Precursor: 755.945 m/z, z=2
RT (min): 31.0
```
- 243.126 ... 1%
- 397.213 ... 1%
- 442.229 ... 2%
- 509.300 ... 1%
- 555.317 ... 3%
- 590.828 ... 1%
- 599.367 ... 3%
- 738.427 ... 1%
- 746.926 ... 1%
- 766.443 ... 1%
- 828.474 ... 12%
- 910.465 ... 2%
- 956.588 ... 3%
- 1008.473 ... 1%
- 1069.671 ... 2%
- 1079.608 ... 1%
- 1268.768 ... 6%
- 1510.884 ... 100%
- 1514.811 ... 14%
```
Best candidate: LEAQLKPVAETLAK
Confidence: 99%
Other candidates: none close
Theoretical neutral mass: 1509.8766 Da | Explained intensity: 86% | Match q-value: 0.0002
Fragment assignments: 1510.884 [prec]; 828.474 [y8]; 1268.768 [y12]; 599.367 [y11++]; 956.588 [y9]; 555.317 [b5]; 1069.671 [y10]; 442.229 [b4]; 397.213 [int(PVAE)]; 1079.608 [b10]; 746.926 [prec-H2O++]; 590.828 [b11++]

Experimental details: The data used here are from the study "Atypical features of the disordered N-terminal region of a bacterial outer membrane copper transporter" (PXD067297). The sample originates from Caulobacter vibrioides NA1000. Sample conditions: strain: NA1000; medium: PYE. Protease used: trypsin. Instrument: timsTOF Pro.